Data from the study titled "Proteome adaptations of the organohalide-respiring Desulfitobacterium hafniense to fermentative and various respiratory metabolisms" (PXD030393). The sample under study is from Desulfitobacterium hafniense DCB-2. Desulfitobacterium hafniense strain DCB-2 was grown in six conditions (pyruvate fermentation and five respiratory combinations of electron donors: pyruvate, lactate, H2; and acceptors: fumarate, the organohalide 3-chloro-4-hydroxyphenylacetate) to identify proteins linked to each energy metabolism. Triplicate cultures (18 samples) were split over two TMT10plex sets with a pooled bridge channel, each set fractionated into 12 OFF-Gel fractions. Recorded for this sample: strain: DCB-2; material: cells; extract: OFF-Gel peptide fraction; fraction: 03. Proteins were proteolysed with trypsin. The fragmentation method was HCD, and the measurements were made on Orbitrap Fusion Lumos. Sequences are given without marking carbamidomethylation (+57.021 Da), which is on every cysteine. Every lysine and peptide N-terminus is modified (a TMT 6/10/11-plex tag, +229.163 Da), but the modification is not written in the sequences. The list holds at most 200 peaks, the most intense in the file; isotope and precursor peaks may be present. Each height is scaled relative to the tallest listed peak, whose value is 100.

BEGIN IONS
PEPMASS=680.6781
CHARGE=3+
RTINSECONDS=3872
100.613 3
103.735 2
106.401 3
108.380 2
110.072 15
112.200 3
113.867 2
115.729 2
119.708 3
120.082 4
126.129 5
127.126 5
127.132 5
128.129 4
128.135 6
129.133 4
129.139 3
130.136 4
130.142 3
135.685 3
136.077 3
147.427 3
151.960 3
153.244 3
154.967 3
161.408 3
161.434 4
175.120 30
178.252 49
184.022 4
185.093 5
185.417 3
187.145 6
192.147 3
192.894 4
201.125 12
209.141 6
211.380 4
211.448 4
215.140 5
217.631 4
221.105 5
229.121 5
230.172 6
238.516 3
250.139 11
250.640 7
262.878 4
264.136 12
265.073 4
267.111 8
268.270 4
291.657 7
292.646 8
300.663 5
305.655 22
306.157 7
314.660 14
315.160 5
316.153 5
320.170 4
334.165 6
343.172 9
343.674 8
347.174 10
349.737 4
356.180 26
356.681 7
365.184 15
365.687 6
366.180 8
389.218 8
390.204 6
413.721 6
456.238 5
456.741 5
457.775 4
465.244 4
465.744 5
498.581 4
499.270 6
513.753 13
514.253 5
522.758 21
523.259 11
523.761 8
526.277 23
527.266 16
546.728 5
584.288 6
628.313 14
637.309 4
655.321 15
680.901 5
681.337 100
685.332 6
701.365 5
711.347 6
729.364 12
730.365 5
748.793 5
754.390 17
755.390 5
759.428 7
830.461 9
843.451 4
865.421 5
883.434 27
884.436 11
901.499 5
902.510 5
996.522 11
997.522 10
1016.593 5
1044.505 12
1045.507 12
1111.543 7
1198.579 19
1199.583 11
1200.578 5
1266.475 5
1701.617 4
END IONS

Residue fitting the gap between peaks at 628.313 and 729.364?
The residue matching the gap of 101.051 is threonine (T), residue mass 101.048.

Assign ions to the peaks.
y1: 175.12
y3: 389.22
y4: 526.28
y5: 655.32
y6: 754.39
y7: 883.43
y8: 996.52
y9: 1111.54
y10: 1198.58
b1: 390.20
b2: 527.27
b2++: 264.14
b3: 628.31
b3++: 314.66
b4: 729.36
b4++: 365.18
b6++: 465.24
b7: 1044.51
b7++: 522.76
y5-H2O: 637.31
y7-H2O: 865.42
b3-H2O++: 305.66
b4-H2O: 711.35
b4-H2O++: 356.18
b6-H2O++: 456.24
b7-H2O++: 513.75
a2: 499.27
a4: 701.37
internal-TI-CO: 187.15
internal-IS: 201.13
internal-TI: 215.14
internal-DI: 229.12
internal-EH: 267.11
internal-ISD: 316.15
internal-VEH: 366.18
immonium H: 110.07
cleaved tag: 230.17
reporter: 126.13
reporter: 127.13
reporter: 127.13
reporter: 128.13
reporter: 128.14
reporter: 129.13
reporter: 129.14
reporter: 130.14
reporter: 130.14
b3-H2O++ 13C: 306.16
b3++ 13C: 315.16
b4-H2O++ 13C: 356.68
b4++ 13C: 365.69
b6-H2O++ 13C: 456.74
b7-H2O++ 13C: 514.25
b7++ 13C: 523.26
b7++ 13C2: 523.76
b4 13C: 730.37
y6 13C: 755.39
y7 13C: 884.44
y8 13C: 997.52
b7 13C: 1045.51
y10 13C: 1199.58
y10 13C2: 1200.58

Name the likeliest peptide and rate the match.
CHTTISDIEVEHVDR
Chance of being right: 99%

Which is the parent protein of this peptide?
Valine--tRNA ligase (valS, B8FVG4), residues 184 to 198.

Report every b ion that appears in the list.
b1, b2, b3, b4, b6 and b7.